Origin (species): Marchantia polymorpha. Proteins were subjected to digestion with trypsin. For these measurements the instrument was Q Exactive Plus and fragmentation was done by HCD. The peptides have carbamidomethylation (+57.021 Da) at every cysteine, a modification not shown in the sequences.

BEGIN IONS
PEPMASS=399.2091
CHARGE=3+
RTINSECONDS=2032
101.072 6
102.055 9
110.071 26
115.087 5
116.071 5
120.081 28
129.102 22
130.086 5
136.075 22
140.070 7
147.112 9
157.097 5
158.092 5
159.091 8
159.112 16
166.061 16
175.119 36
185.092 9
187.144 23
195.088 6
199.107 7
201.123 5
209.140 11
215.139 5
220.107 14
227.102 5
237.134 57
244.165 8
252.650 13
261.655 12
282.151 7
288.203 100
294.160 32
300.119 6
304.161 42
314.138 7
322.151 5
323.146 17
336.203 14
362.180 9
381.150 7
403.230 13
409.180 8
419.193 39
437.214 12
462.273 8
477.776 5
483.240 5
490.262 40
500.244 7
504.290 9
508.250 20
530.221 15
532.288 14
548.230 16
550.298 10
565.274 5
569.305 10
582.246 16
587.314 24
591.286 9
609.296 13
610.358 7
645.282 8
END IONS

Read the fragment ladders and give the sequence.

Taking the precursor at m/z 399.2091 with its charge of 3+, we get a neutral mass of 1194.605 Da.

y series, C-terminal end first, starting from the mass of water plus a proton (19.018):
y1 175.119: +156.101 = R
y2 288.203: +113.084 = L/I
y3 403.230: +115.027 = D
y4 490.262: +87.032 = S
y5 587.314: +97.052 = P
Taking the last y ion from MH+ leaves 608.30 = a gap, left open

b ladder as read from the N-terminus, with a proton (1.007) as the base:
b2 237.134: +236.127 = a mass that would fit H + V
b3 336.203: +99.069 = V
b5 508.250: +172.047 = a mass that would fit D + G
b6 609.296: +101.046 = T

Putting the steps together: (236.127 Da)V(172.047 Da)TPSDLR. This is not a full sequence. I and L are not distinguished.

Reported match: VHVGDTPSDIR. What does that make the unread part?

VH accounts for the 236.127 gap (calc. 236.127).
GD accounts for the 172.047 gap (calc. 172.048).
The whole peptide comes to 1194.599 Da, against 1194.605 measured.

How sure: confident, 99%
Assigned peaks: 288.203 y2; 237.134 b2; 490.262 y4; 175.119 y1; 294.160 y5²⁺; 110.071 imm. H; 587.314 y5; 129.102 internal-VG-CO; 508.250 b5; 336.203 b3; 403.230 y3; 609.296 b6; 209.140 a2; 569.305 y5-H2O; 185.092 internal-PS; 591.286 b6-H2O; 409.180 internal-HVGD; 199.107 internal-TP; 300.119 internal-PSD; 157.097 internal-VG; 158.092 y1-NH3